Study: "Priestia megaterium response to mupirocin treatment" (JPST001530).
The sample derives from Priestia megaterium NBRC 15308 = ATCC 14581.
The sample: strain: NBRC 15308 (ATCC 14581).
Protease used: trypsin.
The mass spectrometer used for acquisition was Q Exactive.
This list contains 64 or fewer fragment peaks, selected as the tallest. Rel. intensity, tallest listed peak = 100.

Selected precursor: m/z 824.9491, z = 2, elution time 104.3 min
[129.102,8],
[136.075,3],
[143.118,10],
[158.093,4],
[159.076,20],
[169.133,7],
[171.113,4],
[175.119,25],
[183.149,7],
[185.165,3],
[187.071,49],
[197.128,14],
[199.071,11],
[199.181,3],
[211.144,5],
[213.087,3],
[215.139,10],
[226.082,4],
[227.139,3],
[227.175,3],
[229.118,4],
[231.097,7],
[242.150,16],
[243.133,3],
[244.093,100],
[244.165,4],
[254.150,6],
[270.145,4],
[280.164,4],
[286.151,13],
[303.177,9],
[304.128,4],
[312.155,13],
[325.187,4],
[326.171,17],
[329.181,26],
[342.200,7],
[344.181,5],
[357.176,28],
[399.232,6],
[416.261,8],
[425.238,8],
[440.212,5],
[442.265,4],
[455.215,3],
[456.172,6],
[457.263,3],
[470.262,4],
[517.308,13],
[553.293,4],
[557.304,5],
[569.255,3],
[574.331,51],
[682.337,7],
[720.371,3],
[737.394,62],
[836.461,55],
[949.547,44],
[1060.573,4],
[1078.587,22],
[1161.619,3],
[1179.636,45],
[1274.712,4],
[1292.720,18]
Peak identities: 175.119 y1+ +R, 303.177 y2+ +Q, 416.261 y3+ +I, 517.308 y4+ +T, 574.331 y5+ +G, 737.394 y6+ +Y, 836.461 y7+ +V, 949.547 y8+ +I, 1078.587 y9+ +E, 1179.636 y10+ +T, 1292.720 y11+ +L, 187.071 b2+ +DA, 244.093 b3+ +G, 357.176 b4+ +L, 470.262 b5+ +L, 158.093 y1-NH3+, 286.151 y2-NH3+, 399.232 y3-NH3+, 557.304 y5-NH3+, 720.371 y6-NH3+, 1060.573 y9-H2O+, 1161.619 y10-H2O+, 1274.712 y11-H2O+, 226.082 b3-H2O+, 553.293 b6-H2O+, 682.337 b7-H2O+, 159.076 a2+, 329.181 a4+, 442.265 a5+, 143.118 GL-CO internal, 171.113 GL internal, 197.128 LT-H2O internal, 199.181 LL-CO internal, 213.087 TE-H2O internal, 215.139 LT internal, 227.175 LL internal, 231.097 TE internal, 242.150 IQ internal, 243.133 EI internal, 326.171 LTE-H2O internal, 342.200 EIV internal, 344.181 LTE internal, 457.263 LLTE internal, 136.075 imm. Y
Candidate: DAGLLTEIVYGTIQR
Estimated probability: 0.99
Close rivals: -
Modified residues: none | Elemental formula: C73H121N19O24 | Mass error: +0.3 ppm | Matched intensity: 87% | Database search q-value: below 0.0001 | Protein: 16S rRNA (cytosine(967)-C(5))-methyltransferase (rsmB, A0A0B6AJA0) | Protein positions: 41-55 | Observed mass: 1647.884 Da